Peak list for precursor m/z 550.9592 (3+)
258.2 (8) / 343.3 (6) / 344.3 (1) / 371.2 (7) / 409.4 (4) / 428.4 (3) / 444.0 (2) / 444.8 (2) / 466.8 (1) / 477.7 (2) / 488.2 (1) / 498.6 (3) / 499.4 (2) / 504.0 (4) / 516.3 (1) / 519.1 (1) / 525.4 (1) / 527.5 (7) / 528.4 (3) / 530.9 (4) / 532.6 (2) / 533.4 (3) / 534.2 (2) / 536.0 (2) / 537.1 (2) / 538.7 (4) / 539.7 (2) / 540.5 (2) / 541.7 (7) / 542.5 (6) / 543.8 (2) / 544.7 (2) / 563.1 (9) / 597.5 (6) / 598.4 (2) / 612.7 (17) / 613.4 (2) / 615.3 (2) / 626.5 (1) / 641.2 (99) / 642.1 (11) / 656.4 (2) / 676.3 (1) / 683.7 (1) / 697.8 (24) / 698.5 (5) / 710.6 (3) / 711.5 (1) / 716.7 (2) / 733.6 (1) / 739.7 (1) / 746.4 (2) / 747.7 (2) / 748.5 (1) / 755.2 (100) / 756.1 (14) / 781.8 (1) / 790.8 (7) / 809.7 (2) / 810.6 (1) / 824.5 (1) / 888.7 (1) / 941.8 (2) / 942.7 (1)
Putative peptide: AADLGVESVVIGMPHR (70%) / AADLGVDSIVIGMPHR (25%)
More than one sequence is compatible with the scan.
Labelled peaks under the best match: {"b3": 258.2, "b4": 371.2, "y3": 409.4, "b5": 428.4, "y9²⁺": 498.6, "b6": 527.5, "b6 isotope": 528.4, "y4": 540.5, "y10²⁺": 563.1, "y5": 597.5, "y5 isotope": 598.4, "y11²⁺": 612.7, "y12²⁺": 641.2, "y13²⁺": 697.8, "y6": 710.6, "y6 isotope": 711.5, "y14²⁺": 755.2, "y15²⁺": 790.8}

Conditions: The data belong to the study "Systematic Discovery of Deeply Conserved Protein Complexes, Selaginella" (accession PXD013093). Organism: Selaginella moellendorffii. Sample details: run type: fraction series; material: green tissue; extract: native protein extract, size exclusion chromatography; fraction: SEC fraction 05. Protein digestion was performed with trypsin. Measured on Orbitrap Fusion Lumos. Low-resolution MS/MS; allow 0.5 m/z on fragment masses.